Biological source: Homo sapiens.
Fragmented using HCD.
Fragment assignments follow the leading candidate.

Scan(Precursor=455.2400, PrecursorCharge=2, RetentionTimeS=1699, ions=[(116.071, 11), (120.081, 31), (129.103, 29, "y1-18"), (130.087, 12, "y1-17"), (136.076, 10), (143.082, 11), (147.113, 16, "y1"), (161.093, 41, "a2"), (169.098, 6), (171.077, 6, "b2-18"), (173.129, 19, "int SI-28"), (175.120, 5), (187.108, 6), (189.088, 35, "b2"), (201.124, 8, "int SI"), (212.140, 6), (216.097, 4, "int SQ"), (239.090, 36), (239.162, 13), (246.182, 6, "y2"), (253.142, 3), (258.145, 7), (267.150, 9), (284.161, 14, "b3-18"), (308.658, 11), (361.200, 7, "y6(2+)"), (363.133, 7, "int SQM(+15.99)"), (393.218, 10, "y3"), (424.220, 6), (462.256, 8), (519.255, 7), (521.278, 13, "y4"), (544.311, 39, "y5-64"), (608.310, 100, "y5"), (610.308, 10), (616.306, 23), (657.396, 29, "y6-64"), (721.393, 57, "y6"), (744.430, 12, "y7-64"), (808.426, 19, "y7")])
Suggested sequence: TSISQM(+15.99)VK
Certainty: 99%
Modified residues: oxidation on M6 | Monoisotopic mass: 908.4637 Da | Share of listed intensity explained: 69% | Backbone bonds with an ion: 7 of 7 | Source protein: Integrin-linked kinase-associated serine/threonine phosphatase 2C (ILKAP, Q9H0C8) | Residues: 64-71